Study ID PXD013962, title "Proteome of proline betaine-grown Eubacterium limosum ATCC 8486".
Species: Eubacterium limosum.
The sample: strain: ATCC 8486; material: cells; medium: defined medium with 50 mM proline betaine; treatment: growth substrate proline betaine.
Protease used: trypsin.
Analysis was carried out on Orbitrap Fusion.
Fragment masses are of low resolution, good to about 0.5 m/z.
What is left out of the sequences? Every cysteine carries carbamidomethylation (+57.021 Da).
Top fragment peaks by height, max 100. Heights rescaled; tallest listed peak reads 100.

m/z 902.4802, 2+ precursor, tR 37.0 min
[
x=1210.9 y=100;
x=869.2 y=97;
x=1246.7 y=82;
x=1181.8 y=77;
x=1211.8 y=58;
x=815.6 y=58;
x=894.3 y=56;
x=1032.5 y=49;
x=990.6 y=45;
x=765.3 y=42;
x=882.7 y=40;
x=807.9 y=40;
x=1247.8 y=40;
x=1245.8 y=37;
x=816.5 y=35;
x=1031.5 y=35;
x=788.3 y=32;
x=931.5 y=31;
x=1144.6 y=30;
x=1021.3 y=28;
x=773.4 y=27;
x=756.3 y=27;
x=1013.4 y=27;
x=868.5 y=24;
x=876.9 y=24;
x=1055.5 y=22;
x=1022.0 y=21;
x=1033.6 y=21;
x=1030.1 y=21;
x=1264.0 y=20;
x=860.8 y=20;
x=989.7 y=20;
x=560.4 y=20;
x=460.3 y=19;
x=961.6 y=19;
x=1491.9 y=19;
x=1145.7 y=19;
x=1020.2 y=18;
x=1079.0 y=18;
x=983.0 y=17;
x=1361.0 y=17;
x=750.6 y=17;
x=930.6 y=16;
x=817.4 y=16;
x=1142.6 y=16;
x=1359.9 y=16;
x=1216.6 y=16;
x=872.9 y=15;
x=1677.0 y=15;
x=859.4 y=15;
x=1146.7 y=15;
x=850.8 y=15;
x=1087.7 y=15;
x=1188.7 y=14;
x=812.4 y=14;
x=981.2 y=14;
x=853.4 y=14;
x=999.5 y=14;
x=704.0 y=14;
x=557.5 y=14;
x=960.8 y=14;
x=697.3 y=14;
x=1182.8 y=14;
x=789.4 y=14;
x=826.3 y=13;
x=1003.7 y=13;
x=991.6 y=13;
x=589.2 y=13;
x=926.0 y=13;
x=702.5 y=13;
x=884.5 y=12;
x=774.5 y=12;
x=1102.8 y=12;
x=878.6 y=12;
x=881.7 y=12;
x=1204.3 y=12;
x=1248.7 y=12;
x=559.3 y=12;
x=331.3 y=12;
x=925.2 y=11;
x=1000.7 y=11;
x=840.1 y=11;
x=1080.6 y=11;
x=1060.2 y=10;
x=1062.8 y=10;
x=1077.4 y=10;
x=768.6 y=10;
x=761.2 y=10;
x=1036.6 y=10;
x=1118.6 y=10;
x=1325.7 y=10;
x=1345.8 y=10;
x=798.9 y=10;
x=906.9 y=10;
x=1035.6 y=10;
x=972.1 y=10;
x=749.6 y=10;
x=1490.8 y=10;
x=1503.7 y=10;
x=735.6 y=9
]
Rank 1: KGEMITLTDLIEEVGR (confidence 90%)
PTMs: none; Formula: C77H134N20O27S; Precursor mass error: +0.6 ppm; Share of listed intensity explained: 17%; Backbone bonds with an ion: 7 of 15; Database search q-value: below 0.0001; Taxon: Eubacterium limosum; Neutral mass: 1802.946 Da
Annotation: b15++ or y7 at 815.6, precursor-NH3++ at 894.3, y11 at 1245.8, y9 at 1031.5, y10 at 1144.6, b7 at 773.4, b7-NH3 at 756.3, y4 at 460.3, y10 13C at 1145.7, y8 at 930.6, y5 at 589.2, b7 13C at 774.5, b5 at 559.3, y3 at 331.3